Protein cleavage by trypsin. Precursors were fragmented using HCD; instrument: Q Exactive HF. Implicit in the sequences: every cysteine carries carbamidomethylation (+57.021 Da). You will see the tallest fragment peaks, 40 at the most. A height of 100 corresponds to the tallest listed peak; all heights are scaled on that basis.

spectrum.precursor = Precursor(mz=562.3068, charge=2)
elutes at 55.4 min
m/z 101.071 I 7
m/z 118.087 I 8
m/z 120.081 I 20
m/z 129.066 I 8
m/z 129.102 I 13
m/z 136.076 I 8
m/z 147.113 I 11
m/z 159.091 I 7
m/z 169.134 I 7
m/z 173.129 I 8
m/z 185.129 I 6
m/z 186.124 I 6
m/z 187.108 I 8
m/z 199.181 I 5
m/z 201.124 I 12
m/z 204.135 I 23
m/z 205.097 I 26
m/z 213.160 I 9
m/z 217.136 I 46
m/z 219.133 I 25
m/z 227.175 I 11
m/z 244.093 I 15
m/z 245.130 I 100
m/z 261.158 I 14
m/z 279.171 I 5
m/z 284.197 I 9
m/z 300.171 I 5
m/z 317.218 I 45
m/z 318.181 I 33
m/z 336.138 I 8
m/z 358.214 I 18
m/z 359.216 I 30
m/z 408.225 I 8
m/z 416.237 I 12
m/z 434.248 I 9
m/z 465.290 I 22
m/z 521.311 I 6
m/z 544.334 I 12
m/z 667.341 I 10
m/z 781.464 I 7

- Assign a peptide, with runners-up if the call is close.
  GADVFLLFNK (0.90)

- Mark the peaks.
  immonium F 120.081; b3 244.093; y2 261.158; y1-H2O 129.102; y1 147.113; b2 129.066; y3 408.225; y6 781.464; a2 101.071; y4 521.311

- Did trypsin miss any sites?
  Zero.